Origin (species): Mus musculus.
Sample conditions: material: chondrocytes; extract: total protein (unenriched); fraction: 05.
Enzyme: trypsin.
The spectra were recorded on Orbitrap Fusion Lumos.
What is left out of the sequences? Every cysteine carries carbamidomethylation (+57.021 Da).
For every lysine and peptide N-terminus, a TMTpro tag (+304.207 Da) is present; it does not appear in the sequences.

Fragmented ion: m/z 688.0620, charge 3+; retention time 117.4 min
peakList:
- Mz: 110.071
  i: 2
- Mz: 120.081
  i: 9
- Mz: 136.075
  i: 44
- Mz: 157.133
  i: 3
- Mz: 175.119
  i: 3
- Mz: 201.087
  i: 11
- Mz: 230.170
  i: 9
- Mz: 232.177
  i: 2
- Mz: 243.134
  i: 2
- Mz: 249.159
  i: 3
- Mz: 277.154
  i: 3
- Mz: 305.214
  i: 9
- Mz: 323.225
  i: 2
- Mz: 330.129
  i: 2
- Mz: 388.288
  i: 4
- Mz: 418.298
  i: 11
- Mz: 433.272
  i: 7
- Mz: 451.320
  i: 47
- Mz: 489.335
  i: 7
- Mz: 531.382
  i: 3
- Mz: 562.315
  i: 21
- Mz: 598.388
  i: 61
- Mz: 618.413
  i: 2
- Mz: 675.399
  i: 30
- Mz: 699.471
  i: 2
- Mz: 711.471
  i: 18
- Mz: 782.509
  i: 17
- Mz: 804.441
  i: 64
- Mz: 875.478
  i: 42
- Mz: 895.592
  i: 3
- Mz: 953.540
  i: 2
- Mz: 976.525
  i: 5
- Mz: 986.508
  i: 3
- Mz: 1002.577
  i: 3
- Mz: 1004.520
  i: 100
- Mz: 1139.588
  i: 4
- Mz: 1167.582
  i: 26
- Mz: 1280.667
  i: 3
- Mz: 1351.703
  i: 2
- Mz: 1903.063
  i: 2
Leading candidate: QELEAEYLAIFK
Conf.: 0.99
Modified residues: only the fixed ones
Calculated monoisotopic mass: 2061.1643 Da
Precursor mass error: -0.1 ppm
Explained intensity: 90%
Residues whose order the peaks leave open: none
Assigned peaks: 120.08 [imm F]; 136.08 [imm Y]; 201.09 [internal EA]; 243.13 [internal EL]; 249.16 [internal YL-CO]; 277.15 [internal YL]; 305.21 [tag ion]; 330.13 [internal EAE]; 433.27 [b1]; 451.32 [y1]; 562.32 [b2]; 598.39 [y2]; 675.40 [b3]; 711.47 [y3]; 782.51 [y4]; 804.44 [b4]; 875.48 [b5]; 895.59 [y5]; 976.53 [a6]; 986.51 [b6-H2O]; 1004.52 [b6]; 1139.59 [a7]; 1167.58 [b7]; 1280.67 [b8]; 1351.70 [b9]